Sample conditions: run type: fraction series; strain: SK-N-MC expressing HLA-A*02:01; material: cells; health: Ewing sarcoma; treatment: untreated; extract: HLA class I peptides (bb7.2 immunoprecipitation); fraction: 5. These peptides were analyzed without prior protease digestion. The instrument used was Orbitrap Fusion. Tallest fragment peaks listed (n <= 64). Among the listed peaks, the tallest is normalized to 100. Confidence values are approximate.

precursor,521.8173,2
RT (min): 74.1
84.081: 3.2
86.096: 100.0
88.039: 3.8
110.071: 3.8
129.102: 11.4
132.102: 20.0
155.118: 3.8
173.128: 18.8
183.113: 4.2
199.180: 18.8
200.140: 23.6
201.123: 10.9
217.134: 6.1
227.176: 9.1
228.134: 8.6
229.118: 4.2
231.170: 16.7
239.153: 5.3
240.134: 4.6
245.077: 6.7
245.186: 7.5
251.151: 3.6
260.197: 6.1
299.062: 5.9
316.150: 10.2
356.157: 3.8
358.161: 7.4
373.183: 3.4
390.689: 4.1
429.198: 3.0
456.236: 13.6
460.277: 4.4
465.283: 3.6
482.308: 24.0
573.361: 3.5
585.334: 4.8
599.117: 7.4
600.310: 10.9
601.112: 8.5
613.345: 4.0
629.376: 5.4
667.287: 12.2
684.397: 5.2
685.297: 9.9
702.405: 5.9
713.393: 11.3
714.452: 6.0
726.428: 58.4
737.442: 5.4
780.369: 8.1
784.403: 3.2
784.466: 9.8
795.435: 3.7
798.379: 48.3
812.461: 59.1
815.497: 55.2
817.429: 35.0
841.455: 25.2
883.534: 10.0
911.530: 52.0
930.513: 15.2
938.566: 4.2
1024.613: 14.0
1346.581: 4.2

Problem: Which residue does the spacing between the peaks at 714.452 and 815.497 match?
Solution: Subtraction gives 101.045, which matches the residue mass of threonine (T) (101.048).

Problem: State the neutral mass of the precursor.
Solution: 1041.620 Da, the result of (m/z minus 1.00728) times 2.

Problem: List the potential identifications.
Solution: NLTDRIVVI [near certain, 99%]

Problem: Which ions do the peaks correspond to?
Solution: 86.096 Imm-L/I, 88.039 Imm-D, 132.102 y1, 200.140 a2, 228.134 b2, 231.170 y2, 373.183 TDR internal, 600.310 b5, 713.393 b6, 714.452 y6, 784.466 a7, 795.435 b7-NH3, 812.461 b7, 815.497 y7, 883.534 a8, 911.530 b8
Apparently also in the isolation window: ILDELAEKL [z=2] - 227.176 b2, 260.197 y2, 460.277 y4, 573.361 y5, 702.405 y6, 784.403 b7, 817.429 y7, 930.513 y8